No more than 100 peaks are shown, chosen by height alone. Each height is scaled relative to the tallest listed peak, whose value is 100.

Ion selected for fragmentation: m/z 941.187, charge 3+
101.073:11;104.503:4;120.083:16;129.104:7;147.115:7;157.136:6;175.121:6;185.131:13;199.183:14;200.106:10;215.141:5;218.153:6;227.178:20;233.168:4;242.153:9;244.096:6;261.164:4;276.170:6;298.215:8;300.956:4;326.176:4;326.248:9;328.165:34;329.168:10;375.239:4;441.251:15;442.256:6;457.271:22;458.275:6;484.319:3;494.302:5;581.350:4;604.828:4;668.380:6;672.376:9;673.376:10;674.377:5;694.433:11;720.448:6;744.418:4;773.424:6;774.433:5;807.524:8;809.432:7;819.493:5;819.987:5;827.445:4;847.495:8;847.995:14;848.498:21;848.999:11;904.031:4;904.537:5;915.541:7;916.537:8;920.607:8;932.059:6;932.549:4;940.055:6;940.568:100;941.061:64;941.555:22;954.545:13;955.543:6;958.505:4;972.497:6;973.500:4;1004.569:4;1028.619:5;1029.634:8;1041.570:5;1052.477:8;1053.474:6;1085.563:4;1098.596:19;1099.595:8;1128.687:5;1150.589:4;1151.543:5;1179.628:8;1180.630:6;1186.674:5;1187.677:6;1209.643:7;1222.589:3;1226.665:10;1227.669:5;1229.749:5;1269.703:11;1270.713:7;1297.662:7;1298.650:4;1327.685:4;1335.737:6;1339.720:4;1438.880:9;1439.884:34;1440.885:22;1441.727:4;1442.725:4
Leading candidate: KAQGPVILIENGDFIQGSPLSYYIAK, probability 0.99
Calculated monoisotopic mass: 2820.5062 Da
Cleavages seen: 13 of 25
Order not shown by the fragments: K1-V6, E10-D13, P19-Y22, Y23-I24
Explained peaks: 147.115 is y1; 218.153 is y2; 494.302 is y4; 954.545 is y8; 1041.570 is y9; 1098.596 is y10; 1226.665 is y11; 1339.720 is y12; 581.350 is b6; 694.433 is b7; 807.524 is b8; 920.607 is b9; 1335.737 is b13; 668.380 is b13++; 129.104 is y1-H2O; 1209.643 is y11-NH3; 604.828 is y11-H2O++; 326.248 is internal VIL; 101.073 is imm. Q; 120.083 is imm. F; 955.543 is y8 13C; 1099.595 is y10 13C; 1227.669 is y11 13C
Looks chimeric with: AQQLPLTVLGNASNLIVK, 2+, precursor 940.07. Ions: 200.106 is b2; 328.165 is b3; 441.251 is b4; 915.541 is y9; 1028.619 is y10; 1438.880 is y14

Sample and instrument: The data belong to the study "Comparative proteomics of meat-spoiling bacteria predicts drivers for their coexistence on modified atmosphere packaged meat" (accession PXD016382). Protease: trypsin. Fragmentation was carried out by HCD, with Q Exactive HF-X as the instrument.